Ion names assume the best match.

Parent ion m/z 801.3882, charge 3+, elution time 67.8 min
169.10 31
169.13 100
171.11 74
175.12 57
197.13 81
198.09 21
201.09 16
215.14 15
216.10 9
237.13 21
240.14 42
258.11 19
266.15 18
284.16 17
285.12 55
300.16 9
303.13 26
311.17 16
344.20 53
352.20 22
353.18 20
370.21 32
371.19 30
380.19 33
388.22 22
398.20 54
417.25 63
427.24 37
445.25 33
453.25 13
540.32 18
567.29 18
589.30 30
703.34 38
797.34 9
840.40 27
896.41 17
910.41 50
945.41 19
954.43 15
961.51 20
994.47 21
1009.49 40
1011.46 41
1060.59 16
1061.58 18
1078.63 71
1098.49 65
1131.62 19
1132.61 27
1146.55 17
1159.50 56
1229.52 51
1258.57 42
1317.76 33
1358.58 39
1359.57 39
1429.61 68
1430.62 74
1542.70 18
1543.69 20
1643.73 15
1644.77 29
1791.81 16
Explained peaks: 175.12 = y1 | 417.25 = y3 | 589.30 = y5 | 703.34 = y6 | 840.40 = y7 | 954.43 = y8 | 1011.46 = y9 | 1098.49 = y10 | 1229.52 = y11 | 1358.58 = y12 | 1429.61 = y13 | 1542.70 = y14 | 1643.73 = y15 | 171.11 = b2 | 311.17 = b4-H2O | 398.20 = b5-H2O | 198.09 = GTG-H2O internal | 216.10 = GTG internal | 266.15 = SPV-H2O internal | 284.16 = SPV internal | 303.13 = GTGS internal | 344.20 = PVF internal | 445.25 = PVFT internal | 1359.57 = y12 isotope | 1430.62 = y13 isotope
Assignment: IGTGSPVFTIAEMSGNHNGDLER 0.99
Modified residues: none; Theoretical neutral mass: 2401.1332 Da; Share of listed intensity explained: 45%; Backbone bonds with an ion: 14 of 22; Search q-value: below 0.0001; Order taken from the database: I1-G2, T3-F8, G19-D20, L21-E22

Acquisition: Source species: Microbacterium sp. Sample details: strain: HG3. The proteins had been digested by trypsin. MS/MS acquired on Q Exactive HF.